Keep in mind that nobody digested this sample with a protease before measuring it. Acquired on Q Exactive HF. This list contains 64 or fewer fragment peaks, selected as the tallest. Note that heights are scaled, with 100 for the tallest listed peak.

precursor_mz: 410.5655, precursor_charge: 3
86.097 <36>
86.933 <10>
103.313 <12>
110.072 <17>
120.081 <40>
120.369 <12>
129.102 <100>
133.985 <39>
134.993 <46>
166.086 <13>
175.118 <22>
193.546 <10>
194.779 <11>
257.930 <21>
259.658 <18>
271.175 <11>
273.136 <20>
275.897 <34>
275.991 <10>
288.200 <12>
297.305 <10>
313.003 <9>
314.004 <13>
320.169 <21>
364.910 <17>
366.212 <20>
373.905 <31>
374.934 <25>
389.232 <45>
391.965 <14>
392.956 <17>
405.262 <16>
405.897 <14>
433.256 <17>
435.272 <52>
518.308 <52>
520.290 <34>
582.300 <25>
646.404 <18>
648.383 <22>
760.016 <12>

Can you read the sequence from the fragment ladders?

The precursor ion at m/z 410.5655 carries charge 3+, so its neutral mass is 1228.675 Da.

The y ions, taken from the C-terminus, build up from water plus a proton (19.018):
y1 175.118: +156.100 = R
y2 288.200: +113.082 = L/I
y3 435.272: +147.072 = F
y4 582.300: +147.028 = M(+15.99)
From the final y ion to the full peptide (MH+): 647.38 = unidentified residues

b series read N-terminus first; origin at a proton (1.007):
b2 320.169: +319.162 = a gap (could be R + Y, in either order)
b3 433.256: +113.087 = L/I
b4 520.290: +87.034 = S
b5 648.383: +128.093 = K

These singly charged ions give only part of the sequence: [319.162 Da]LSKM(ox)FLR. L stands for leucine or isoleucine, which have the same mass.

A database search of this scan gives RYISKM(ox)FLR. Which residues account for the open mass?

The gap of 319.162 is RY, calculated 319.164.
Its calculated mass is 1228.675 Da, and the precursor gives 1228.675.

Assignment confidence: confident, 99%
Interpreted peaks:
y1: 175.118
y2: 288.200
y3: 435.272
y4: 582.300
b2: 320.169
b3: 433.256
b4: 520.290
b5: 648.383
y2-NH3: 271.175
y4-CH4SO: 518.308
y5-CH4SO: 646.404
a3: 405.262
precursor-CH4SO(3+): 389.232
imm(L/I): 86.097
imm(F): 120.081